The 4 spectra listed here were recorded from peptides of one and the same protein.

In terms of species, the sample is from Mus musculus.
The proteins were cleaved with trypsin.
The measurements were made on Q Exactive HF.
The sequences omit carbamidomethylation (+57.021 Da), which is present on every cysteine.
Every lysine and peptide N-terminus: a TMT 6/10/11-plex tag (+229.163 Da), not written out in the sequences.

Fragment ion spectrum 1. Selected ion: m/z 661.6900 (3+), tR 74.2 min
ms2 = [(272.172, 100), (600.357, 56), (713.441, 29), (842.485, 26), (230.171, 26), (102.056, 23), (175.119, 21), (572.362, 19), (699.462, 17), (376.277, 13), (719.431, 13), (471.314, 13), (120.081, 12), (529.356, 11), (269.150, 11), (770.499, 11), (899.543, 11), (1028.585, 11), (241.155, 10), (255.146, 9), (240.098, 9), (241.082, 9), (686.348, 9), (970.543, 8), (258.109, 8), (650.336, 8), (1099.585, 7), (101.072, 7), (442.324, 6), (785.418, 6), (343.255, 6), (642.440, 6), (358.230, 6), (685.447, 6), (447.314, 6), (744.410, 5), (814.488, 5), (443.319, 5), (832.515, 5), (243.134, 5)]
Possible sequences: {"AGLELEQEVVGLEDPR": "high"}
Fragment annotation:
y_2 272.172
b_4 600.357
b_5 713.441
b_6 842.485
whole tag 230.171
imm. E 102.056
y_1 175.119
a_4 572.362
b_3 471.314
y_2-NH3 255.146
int. EQ-H2O 240.098
y_6 686.348
b_7 970.543
int. EQ 258.109
b_8 1099.585
imm. Q 101.072
y_7 785.418
b_2 358.230
a_5 685.447
a_6 814.488
a_3 443.319
int. LE 243.134

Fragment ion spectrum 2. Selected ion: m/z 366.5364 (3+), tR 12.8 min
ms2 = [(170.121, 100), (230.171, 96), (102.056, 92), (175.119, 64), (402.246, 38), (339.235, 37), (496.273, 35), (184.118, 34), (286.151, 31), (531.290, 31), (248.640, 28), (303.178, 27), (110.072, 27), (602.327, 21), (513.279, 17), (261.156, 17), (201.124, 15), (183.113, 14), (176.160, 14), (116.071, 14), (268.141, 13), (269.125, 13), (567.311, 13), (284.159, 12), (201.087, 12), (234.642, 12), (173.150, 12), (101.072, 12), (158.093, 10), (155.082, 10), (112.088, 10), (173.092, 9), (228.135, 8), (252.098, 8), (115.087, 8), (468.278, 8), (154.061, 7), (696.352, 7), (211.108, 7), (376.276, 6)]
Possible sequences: {"HEAEVQR": "very high"}
Fragment annotation:
whole tag 230.171
imm. E 102.056
y_1 175.119
y_3 402.246
a_1 339.235
b_2 496.273
b_1++ 184.118
y_2-NH3 286.151
y_4 531.290
b_2++ 248.640
y_2 303.178
imm. H 110.072
y_5 602.327
y_4-H2O 513.279
b_3 567.311
b_3++ 284.159
int. EA 201.087
imm. Q 101.072
y_1-NH3 158.093
imm. R-NH3 112.088
int. EA-CO 173.092
int. VQ 228.135
a_2 468.278
b_4 696.352

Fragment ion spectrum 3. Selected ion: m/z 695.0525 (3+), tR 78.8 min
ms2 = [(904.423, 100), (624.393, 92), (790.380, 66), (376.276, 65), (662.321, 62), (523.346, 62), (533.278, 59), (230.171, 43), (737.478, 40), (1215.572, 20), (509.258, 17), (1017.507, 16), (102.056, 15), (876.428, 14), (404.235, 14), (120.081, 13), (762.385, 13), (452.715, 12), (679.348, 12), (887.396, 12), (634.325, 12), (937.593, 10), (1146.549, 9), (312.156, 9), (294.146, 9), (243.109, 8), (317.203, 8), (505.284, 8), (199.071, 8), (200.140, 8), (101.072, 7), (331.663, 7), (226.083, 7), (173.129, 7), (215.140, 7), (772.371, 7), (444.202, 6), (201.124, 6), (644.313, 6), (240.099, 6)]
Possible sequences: {"SSEEQNLESLITFK": "very high"}
Fragment annotation:
b_6 904.423
y_3 624.393
b_5 790.380
y_1 376.276
b_4 662.321
y_2 523.346
b_3 533.278
whole tag 230.171
y_4 737.478
b_9-H2O 1215.572
b_7 1017.507
imm. E 102.056
a_6 876.428
b_2 404.235
imm. F 120.081
a_5 762.385
b_6-NH3 887.396
a_4 634.325
y_6 937.593
b_8 1146.549
int. QN 243.109
b_1 317.203
a_3 505.284
imm. Q 101.072
int. SL-CO 173.129
int. IT 215.140
b_5-H2O 772.371
int. SL 201.124
b_4-H2O 644.313

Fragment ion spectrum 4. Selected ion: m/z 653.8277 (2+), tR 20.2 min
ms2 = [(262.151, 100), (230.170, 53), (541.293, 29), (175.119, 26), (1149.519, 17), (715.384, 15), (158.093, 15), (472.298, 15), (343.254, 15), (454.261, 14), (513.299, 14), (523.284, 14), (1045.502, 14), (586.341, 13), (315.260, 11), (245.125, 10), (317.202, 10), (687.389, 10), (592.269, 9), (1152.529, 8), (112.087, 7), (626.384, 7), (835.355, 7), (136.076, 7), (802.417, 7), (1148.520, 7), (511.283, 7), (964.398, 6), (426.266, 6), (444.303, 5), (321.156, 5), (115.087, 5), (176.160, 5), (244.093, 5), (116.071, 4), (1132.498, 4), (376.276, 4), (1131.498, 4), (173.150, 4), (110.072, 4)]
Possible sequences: {"LENESQDSR": "very high"}
Fragment annotation:
y_2 262.151
whole tag 230.170
y_1 175.119
b_4 715.384
y_1-NH3 158.093
b_2 472.298
b_1 343.254
b_7 1045.502
b_3 586.341
a_1 315.260
y_2-NH3 245.125
a_4 687.389
y_5 592.269
imm. R-NH3 112.087
y_7 835.355
b_5 802.417
y_8 964.398
a_2 444.303
int. EN 244.093

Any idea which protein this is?
Nestin (Nes, Q6P5H2).